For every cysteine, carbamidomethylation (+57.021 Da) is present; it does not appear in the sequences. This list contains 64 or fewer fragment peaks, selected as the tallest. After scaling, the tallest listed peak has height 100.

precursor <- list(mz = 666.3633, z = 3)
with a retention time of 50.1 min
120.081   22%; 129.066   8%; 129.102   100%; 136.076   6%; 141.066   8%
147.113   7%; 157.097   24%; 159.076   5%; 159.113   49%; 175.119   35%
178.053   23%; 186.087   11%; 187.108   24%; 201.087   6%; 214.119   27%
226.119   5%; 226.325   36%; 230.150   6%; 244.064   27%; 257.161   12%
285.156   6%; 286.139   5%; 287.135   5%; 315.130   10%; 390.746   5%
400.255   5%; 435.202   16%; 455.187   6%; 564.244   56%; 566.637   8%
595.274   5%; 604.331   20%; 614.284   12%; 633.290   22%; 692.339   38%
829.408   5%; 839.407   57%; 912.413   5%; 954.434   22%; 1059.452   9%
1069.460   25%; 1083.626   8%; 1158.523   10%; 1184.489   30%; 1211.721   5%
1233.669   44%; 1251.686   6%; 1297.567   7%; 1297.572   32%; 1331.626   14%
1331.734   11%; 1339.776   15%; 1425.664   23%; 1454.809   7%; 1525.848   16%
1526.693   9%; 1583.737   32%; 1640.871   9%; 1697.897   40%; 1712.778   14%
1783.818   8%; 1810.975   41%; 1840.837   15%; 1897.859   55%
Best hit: SVLGDADQKGSLVAPDRLR
Reliability: firm
Error: -1.0 ppm; Share of listed intensity explained: 24%; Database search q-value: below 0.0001; Species: Rattus norvegicus; Order taken from the database: S1-V2, G10-L18
What each peak is:
159.113: a2
175.119: y1
187.108: b2
286.139: internal LGD
315.130: internal ADQ
566.637: y16³⁺
604.331: y17³⁺
1083.626: y10
1211.721: y11
1339.776: y12
1454.809: y13
1525.848: y14
1640.871: y15
1697.897: y16
1810.975: y17
Likely co-fragmented peptide: VGGAEGTKLDDDFKEMER, 3+, precursor 666.31. Ions: b2 157.097, b3 214.119, b4 285.156, y3 435.202, y4 564.244, y5 692.339, y6 839.407, y7 954.434, y8 1069.460, b12 1158.523, y9 1184.489, y10 1297.572, y11 1425.664, y13 1583.737, y14 1712.778, y15 1783.818, y16 1840.837, y17 1897.859

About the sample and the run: Derived from Rattus norvegicus. Experimental condition: strain: Brown Norway; material: visual cortex; treatment: orchiectomy. The digesting enzyme was trypsin. Analysis was carried out on Orbitrap Exploris 480.